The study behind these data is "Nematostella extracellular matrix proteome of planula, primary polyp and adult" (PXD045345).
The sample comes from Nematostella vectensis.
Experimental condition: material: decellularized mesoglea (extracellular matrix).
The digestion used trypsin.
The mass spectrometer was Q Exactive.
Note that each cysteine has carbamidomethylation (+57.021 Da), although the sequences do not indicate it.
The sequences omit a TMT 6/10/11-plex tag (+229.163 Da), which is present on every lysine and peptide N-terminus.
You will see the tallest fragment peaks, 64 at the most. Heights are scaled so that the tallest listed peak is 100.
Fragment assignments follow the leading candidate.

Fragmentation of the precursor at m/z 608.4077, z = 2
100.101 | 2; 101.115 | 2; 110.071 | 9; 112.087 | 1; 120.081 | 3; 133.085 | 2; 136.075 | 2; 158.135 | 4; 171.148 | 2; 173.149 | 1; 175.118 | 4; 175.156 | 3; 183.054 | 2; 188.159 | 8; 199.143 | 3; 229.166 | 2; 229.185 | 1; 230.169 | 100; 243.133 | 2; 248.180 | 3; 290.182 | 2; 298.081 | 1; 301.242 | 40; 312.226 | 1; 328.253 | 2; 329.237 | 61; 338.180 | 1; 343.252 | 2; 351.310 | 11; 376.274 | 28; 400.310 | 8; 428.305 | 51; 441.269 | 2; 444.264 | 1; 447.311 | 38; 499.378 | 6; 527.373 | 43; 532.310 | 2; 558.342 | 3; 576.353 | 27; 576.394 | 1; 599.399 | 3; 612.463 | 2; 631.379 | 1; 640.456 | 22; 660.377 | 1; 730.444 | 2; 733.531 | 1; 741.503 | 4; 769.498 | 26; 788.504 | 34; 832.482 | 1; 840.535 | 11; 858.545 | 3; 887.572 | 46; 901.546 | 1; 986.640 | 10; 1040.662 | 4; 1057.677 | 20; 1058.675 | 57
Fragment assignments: y1 +K 376.274, y2 +A 447.311, y3 +E 576.353, y5 +VL 788.504, y6 +V 887.572, b1 +V 329.237, b2 +V 428.305, b3 +V 527.373, b4 +L 640.456, b5 +E 769.498, b6 +A 840.535, y3-H2O 558.342, a1 301.242, a2 400.310, a3 499.378, a4 612.463, a5 741.503, precursor-H2O(2+) 599.399, int. VV-CO 171.148, int. VV 199.143, int. LE 243.133, int. VVL 312.226, int. VVLE 441.269, cleaved tag 230.169
Peptide call: VVVLEAK (99%)
Calculated mass: 1214.8004 Da
Share of listed intensity explained: 76%
Backbone bonds with an ion: 6 of 6
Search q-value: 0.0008
Protein match: Amine oxidase (NEMVEDRAFT_v1g196827, A7RGH3)
Residues whose order the peaks leave open: none